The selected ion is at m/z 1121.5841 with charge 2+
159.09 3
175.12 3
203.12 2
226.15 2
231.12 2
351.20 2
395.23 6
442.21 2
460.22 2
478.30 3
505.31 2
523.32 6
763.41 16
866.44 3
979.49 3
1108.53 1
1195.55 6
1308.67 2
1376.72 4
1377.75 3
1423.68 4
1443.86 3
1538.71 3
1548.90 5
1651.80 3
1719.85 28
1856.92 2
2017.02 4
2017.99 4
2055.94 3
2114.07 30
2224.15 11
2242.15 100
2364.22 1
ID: KPPTVPMDYQWAQELGLIR, 90%
Calculated monoisotopic mass: 2241.1616 Da
Error: -3.5 ppm
Matched intensity: 70%
Bonds covered: 5 of 18
From protein: ATP-citrate synthase (NEMVEDRAFT_v1g211386, A7SFA3)
Measured neutral mass: 2241.154 Da
Identified fragments:
159.09 W immonium
175.12 y1
226.15 b2
395.23 int PPTV
505.31 b5-H2O
523.32 b5
866.44 b8
1376.72 y11
1719.85 y14
2017.02 y17
2114.07 y18
2242.15 precursor

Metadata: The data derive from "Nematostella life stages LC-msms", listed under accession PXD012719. Source species: Nematostella vectensis. The peptides result from digestion with trypsin. Measurements were performed with Q Exactive as the instrument. Fragments with a clear isotope pattern were recalculated as singly charged ions.